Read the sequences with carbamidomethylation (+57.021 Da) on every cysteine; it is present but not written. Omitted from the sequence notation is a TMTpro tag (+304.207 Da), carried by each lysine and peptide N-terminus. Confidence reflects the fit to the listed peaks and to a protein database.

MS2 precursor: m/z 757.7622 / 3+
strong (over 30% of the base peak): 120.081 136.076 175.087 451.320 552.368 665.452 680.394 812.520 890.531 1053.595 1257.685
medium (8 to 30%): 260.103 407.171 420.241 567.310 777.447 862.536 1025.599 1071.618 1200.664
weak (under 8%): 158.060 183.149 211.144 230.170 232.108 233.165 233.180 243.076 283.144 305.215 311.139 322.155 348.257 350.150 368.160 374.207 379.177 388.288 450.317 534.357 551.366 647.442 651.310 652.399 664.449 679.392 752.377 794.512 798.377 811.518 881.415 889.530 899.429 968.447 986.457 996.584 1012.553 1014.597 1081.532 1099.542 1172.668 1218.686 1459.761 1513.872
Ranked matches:
#1 DFLPLYFGW[+15.9949]FLTK, probability 90%
Mods: oxidation on W9 | Chemical formula: C102[13C]14H165N17[15N]4O25 | Theoretical neutral mass: 2270.2637 Da | Precursor mass error: +0.5 ppm | Share of listed intensity explained: 82% | Bond coverage: 12 of 12 | Source protein: 2',3'-cyclic-nucleotide 3'-phosphodiesterase (Cnp, P13233)
Explained peaks: 451.32 -> y1, 552.37 -> y2, 665.45 -> y3, 812.52 -> y4, 1014.60 -> y5, 1071.62 -> y6, 1218.69 -> y7, 420.24 -> b1, 567.31 -> b2, 680.39 -> b3, 777.45 -> b4, 890.53 -> b5, 1053.60 -> b6, 1200.66 -> b7, 1257.69 -> b8, 1459.76 -> b9, 534.36 -> y2-H2O, 647.44 -> y3-H2O, 794.51 -> y4-H2O, 996.58 -> y5-H2O, 652.40 -> a3, 862.54 -> a5, 1025.60 -> a6, 1172.67 -> a7, 183.15 -> internal LP-CO, 211.14 -> internal LP, 232.11 -> internal GW[+15.9949]-CO, 260.10 -> internal GW[+15.9949], 283.14 -> internal YF-CO, 311.14 -> internal YF, 322.16 -> internal W[+15.9949]F-CO, 350.15 -> internal W[+15.9949]F, 368.16 -> internal YFG, 374.21 -> internal PLY, 407.17 -> internal FGW[+15.9949], 120.08 -> immonium F, 136.08 -> immonium Y, 305.22 -> intact tag

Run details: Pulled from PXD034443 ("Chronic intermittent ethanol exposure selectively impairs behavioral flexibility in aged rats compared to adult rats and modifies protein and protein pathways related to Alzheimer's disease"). Taxonomy: Rattus norvegicus. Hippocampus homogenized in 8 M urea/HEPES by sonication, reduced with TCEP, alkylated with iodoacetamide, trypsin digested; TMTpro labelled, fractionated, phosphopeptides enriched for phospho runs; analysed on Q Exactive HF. Sample details: material: hippocampus; time: young adult (8 weeks old at start); tmt mix: ethanol gavage and water gavage rats; fraction: 4. Peptides were produced with trypsin as the protease. Instrument: Q Exactive HF.